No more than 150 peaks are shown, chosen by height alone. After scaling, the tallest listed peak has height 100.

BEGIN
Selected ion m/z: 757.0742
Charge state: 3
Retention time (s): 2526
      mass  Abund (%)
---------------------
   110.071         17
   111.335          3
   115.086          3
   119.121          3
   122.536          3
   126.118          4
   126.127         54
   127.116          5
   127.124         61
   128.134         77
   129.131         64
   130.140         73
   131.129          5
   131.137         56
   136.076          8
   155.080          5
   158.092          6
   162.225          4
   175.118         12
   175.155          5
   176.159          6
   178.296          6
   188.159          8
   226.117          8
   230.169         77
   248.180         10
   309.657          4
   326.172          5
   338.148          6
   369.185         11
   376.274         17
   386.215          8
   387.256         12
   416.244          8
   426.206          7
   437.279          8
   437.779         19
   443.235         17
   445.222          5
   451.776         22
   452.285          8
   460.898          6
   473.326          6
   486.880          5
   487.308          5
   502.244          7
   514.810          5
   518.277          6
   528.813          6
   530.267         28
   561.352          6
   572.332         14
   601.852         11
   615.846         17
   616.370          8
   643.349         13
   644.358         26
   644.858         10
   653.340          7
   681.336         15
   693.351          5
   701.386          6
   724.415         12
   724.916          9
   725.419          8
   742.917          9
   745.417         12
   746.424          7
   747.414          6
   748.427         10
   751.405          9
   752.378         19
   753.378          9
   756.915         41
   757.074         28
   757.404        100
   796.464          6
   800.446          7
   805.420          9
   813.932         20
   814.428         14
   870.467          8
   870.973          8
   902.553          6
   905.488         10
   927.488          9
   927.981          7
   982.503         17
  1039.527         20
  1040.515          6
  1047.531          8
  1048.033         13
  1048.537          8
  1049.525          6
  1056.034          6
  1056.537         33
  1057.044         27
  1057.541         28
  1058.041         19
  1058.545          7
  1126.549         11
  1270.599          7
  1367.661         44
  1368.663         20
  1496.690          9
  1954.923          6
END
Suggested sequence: [+229.1629]-WK[+229.1629]EPGSSGPQNLSGPGGR
Estimated confidence: confident
Modified residues: a TMT 6/10/11-plex tag on the N-terminus and a TMT 6/10/11-plex tag on K2
Elemental formula: C93[13C]8H159N27[15N]2O30
Theoretical neutral mass: 2268.2017 Da
Precursor mass error: -0.4 ppm
Matched intensity: 60%
Backbone bonds with an ion: 13 of 17
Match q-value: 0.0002
Protein match: Nonsense-mediated mRNA decay factor SMG9 (Smg9, Q9DB90)
Protein positions: 20-37
Ions assigned:
175.118	y1
386.215	y4
443.235	y5
530.267	y6
643.349	y7
982.503	y10
1039.527	y11
1126.549	y12
1270.599	y14
1367.661	y15
1496.690	y16
927.488	y17²⁺
416.244	b1
387.256	b2²⁺
902.553	b3
451.776	b3²⁺
528.813	b5²⁺
572.332	b6²⁺
615.846	b7²⁺
644.358	b8²⁺
813.932	b11²⁺
870.467	b12²⁺
1048.033	b17²⁺
158.092	y1-NH3
369.185	y4-NH3
426.206	y5-NH3
805.420	b11-NH3²⁺
905.488	b13-NH3²⁺
751.405	parent-NH3³⁺
757.074	parent³⁺
155.080	int. PG
226.117	int. PQ
487.308	int. K[+229.1629]E
230.169	tag ion
126.118	reporter
126.127	reporter
127.124	reporter
128.134	reporter
129.131	reporter
130.140	reporter
131.137	reporter
644.858	b8²⁺ M+1
814.428	b11²⁺ M+1
870.973	b12²⁺ M+1
1048.537	b17²⁺ M+1
1368.663	y15 M+1

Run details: Species in the dataset: Homo sapiens and Mus musculus. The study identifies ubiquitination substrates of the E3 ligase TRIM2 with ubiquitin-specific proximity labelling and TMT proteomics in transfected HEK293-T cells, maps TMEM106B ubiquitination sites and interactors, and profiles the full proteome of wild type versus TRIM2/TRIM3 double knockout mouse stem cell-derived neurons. Sample details: method: TMT isobaric labelling, high pH reversed-phase fractionation, nanoLC-MS/MS DDA; fraction: fraction 3. Proteins were subjected to digestion with trypsin. The technique used to fragment the peptides was HCD.